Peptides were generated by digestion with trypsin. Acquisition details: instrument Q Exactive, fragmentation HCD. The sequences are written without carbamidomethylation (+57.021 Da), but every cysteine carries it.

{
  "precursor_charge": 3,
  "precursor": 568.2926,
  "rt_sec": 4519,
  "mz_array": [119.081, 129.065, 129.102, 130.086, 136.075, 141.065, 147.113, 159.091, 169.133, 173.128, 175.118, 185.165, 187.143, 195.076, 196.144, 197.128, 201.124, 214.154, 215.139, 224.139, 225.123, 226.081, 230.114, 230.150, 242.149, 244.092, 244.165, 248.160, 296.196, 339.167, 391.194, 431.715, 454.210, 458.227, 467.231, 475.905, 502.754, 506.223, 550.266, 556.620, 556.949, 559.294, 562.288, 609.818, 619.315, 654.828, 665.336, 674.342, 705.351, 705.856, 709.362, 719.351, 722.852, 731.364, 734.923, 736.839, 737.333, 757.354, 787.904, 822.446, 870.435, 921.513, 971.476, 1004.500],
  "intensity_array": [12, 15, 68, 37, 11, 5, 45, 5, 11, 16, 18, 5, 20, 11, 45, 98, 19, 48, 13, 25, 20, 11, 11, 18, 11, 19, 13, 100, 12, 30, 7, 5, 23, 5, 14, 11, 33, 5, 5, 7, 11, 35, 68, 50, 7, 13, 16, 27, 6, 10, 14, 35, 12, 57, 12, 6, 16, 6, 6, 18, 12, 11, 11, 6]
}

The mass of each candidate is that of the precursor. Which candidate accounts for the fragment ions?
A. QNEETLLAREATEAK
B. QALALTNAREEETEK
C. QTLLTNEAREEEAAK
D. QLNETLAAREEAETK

The peptide is QLNETLAAREEAETK (D). b and y ions matched to peaks: 2 for A, 2 for B, 3 for C and 12 for D.

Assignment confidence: high, 99%
Labelled peaks: 129.102 -> y(1)-18; 130.086 -> y(1)-17; 147.113 -> y(1); 187.143 -> int. TL-28; 197.128 -> int. TL-18; 214.154 -> a(2); 215.139 -> int. TL; 224.139 -> b(2)-18; 225.123 -> b(2)-17; 226.081 -> int. NE-18; 230.150 -> y(2)-18; 242.149 -> b(2); 244.092 -> int. NE; 248.160 -> y(2); 339.167 -> b(3)-17; 431.715 -> y(7)(2+); 458.227 -> y(8)-18(2+); 467.231 -> y(8)(2+); 502.754 -> y(9)(2+); 559.294 -> y(10)(2+); 562.288 -> prec-18(3+); 609.818 -> y(11)(2+); 619.315 -> b(11)-18(2+); 654.828 -> b(12)-18(2+); 665.336 -> y(12)-18(2+); 674.342 -> y(12)(2+); 719.351 -> b(13)-18(2+); 722.852 -> y(13)-17(2+); 731.364 -> y(13)(2+); 787.904 -> y(14)(2+); 1004.500 -> y(9)